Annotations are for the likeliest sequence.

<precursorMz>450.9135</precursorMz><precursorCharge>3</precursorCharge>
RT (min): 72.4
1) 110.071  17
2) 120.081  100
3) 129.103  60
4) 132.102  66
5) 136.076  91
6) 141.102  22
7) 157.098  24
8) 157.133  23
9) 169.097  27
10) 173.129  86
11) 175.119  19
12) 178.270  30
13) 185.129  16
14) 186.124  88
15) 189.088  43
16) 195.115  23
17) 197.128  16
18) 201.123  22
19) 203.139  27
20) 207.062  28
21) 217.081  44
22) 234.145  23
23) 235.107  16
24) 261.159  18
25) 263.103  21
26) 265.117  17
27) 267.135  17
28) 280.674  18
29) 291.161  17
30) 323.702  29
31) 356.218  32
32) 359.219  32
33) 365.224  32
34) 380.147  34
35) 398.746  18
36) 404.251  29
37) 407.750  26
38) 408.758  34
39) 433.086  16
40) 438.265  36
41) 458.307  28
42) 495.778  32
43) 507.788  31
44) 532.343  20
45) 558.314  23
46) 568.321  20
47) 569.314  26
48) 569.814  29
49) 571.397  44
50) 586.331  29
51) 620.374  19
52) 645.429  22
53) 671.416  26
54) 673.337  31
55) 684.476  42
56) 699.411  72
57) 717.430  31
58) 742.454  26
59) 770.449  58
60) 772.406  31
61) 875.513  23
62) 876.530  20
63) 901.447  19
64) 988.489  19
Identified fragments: {"120.08": "immonium F", "129.10": "y1-H2O", "186.12": "a2", "234.15": "y2", "404.25": "y4", "438.27": "y8^2+", "495.78": "y9^2+", "532.34": "y5", "569.31": "y10^2+", "569.81": "y10^2+ isotope", "645.43": "y6", "875.51": "y8"}
Peptide matches:
  NVFDTELKGLSK (0.99)
PTMs: none | Chemical formula: C60H99N15O20 | Calculated mass: 1349.7191 Da | Precursor mass error: -0.3 ppm | Backbone bonds with an ion: 7 of 11 | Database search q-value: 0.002 | Species: Homo sapiens

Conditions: Sampled organism(s): Homo sapiens. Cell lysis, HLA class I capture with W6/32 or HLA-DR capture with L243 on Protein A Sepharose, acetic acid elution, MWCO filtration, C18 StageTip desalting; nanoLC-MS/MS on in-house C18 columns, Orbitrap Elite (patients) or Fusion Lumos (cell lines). The samples were not digested with a protease. Ion dissociation was performed by HCD.